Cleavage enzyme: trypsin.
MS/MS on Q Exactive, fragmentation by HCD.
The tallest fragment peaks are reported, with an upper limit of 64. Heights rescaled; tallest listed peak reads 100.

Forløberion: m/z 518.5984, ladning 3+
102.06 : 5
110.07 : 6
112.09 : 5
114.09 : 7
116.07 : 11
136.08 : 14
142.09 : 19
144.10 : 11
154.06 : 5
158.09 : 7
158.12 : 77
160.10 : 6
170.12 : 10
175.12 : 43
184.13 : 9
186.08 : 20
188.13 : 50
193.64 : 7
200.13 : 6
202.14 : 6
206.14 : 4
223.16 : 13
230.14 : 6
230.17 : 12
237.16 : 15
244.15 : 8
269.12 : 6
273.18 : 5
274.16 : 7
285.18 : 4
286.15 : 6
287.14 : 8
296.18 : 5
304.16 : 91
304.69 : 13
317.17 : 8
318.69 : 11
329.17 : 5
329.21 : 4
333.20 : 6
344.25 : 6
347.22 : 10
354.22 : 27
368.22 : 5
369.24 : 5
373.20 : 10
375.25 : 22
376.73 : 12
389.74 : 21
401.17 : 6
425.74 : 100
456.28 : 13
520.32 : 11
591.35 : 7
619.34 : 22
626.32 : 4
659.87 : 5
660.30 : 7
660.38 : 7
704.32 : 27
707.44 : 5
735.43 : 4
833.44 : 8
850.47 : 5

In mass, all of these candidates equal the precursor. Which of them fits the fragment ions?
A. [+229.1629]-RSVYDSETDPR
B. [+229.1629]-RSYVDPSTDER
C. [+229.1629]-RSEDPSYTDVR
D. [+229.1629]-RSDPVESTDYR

Answer: B
Match counts for b and y ions: 8 for A, 10 for B, 3 for C and 3 for D.

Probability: 0.99
Identified fragments: [(102.06, "immonium E"), (112.09, "immonium R-NH3"), (136.08, "immonium Y"), (158.09, "y1-NH3"), (175.12, "y1"), (193.64, "b1++"), (230.17, "whole tag"), (237.16, "b2++"), (286.15, "y2-H2O"), (287.14, "y2-NH3"), (304.16, "y2"), (318.69, "b3++"), (368.22, "b4++"), (401.17, "int(DPST)"), (425.74, "b5++"), (456.28, "b2-NH3"), (619.34, "b3-NH3"), (704.32, "y6"), (707.44, "a4"), (735.43, "b4"), (833.44, "b5-NH3"), (850.47, "b5")]